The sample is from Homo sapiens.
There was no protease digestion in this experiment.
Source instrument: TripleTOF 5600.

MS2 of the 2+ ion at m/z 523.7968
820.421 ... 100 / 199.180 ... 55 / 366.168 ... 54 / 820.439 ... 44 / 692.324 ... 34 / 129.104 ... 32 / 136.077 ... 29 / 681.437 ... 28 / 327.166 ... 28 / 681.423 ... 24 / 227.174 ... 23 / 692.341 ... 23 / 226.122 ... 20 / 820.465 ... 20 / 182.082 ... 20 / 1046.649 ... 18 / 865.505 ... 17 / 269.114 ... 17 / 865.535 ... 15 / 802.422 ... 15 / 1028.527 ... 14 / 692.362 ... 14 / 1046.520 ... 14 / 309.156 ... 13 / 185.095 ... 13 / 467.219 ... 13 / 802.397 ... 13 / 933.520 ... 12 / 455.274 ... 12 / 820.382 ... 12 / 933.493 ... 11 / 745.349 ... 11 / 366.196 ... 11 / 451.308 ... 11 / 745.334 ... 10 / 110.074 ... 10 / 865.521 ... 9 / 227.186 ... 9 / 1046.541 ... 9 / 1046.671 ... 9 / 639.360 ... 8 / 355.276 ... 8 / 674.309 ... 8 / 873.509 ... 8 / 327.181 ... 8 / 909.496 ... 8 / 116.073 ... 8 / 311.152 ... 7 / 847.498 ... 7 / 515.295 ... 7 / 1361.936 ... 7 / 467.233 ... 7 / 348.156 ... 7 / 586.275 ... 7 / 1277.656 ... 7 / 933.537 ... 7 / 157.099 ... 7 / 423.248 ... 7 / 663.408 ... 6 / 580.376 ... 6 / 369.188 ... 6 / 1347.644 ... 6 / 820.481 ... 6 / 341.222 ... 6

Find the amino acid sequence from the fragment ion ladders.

The neutral mass calculated from the precursor m/z 523.7968 and charge 2+ is 1045.579 Da.

For the y series, read from the C-terminus and start from water plus a proton (19.018):
y1 182.082: +163.064 = Y
y2 269.114: +87.032 = S
y3 366.168: +97.054 = P
y4 467.219: +101.051 = T
y6 692.324: +225.105 = a gap that may be P + Q (this step gives no order)
y7 820.421: +128.097 = K
y8 933.493: +113.072 = L/I
Last y -> MH+ (whole peptide): 113.09 = L/I

Reading from the N-terminal end, the b series starts at a proton (1.007):
b2 227.174: +226.167 = maybe L/I + L/I
b3 355.276: +128.102 = K
b5 580.376: +225.100 = a gap that may be P + Q (this step gives no order)
b6 681.423: +101.047 = T
b8 865.521: +184.098 = a gap that may be P + S (this step gives no order)
The whole peptide (MH+ - H2O) lies 163.05 above the last b ion, matching Y

So far the sequence reads LLK[225.100]TPSY, with masses in place of the unread parts. Mass does not tell L from I, so L stands for either.

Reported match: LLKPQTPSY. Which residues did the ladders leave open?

PQ accounts for the 225.100 gap (calc. 225.111).
Total: 1045.581 Da calculated, 1045.579 Da from the precursor.

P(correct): 0.99
Peak labels: 820.421 (y7), 199.180 (a2), 366.168 (y3), 692.324 (y6), 136.077 (imm Y), 327.166 (internal-PQT), 681.423 (b6), 227.174 (b2), 226.122 (internal-PQ), 182.082 (y1), 269.114 (y2), 309.156 (internal-PQT-H2O), 185.095 (internal-PS), 467.219 (y4), 802.397 (y7-H2O), 933.493 (y8), 865.521 (b8), 355.276 (b3), 674.309 (y6-H2O), 847.498 (b8-H2O), 515.295 (p-NH3^2+), 348.156 (y3-H2O), 157.099 (internal-PS-CO), 663.408 (b6-H2O), 580.376 (b5), 341.222 (b6^2+)